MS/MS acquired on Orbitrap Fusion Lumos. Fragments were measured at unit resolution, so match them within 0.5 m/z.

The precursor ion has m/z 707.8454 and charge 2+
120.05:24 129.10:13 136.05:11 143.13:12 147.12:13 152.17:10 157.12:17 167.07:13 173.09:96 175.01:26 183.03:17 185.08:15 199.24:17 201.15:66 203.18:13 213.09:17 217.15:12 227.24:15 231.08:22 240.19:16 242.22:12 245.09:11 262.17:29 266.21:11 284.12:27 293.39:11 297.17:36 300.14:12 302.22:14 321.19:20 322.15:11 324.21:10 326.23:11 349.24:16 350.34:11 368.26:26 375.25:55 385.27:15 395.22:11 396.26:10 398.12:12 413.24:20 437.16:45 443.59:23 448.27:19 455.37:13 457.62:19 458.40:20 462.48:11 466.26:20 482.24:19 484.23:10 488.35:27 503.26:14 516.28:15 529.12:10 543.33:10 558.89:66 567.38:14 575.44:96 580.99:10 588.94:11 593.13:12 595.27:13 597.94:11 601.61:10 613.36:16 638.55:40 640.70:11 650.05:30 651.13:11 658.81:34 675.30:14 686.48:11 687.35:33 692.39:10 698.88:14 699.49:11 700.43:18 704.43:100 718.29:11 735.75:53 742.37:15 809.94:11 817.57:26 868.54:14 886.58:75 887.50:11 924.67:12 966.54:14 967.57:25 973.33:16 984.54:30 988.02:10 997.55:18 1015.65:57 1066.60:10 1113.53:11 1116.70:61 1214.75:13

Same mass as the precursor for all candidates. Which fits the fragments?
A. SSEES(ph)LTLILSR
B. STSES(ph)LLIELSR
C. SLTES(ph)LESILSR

Chosen: C (SLTES(ph)LESILSR). Matching b and y ions: 5 for A, 4 for B and 13 for C.

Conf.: confident, 99%
Peak assignments: 704.43 y6, 575.44 y5, 173.09 a2, 886.58 y8-H3PO4, 558.89 y10-H3PO4++, 201.15 b2, 1116.70 y10-H3PO4, 1015.65 y9-H3PO4, 375.25 y3, 658.81 prec-H3PO4++, 687.35 y6-NH3, 984.54 y8, 262.17 y2, 284.12 b3-H2O, 488.35 y4, 817.57 y7, 175.01 y1, 413.24 b4-H2O, 157.12 y1-H2O, 613.36 b6-H3PO4, 742.37 b7-H3PO4, 698.88 prec-H2O++, 966.54 y8-H2O, 302.22 b3, 887.50 y8-H3PO4 13C, 1113.53 y9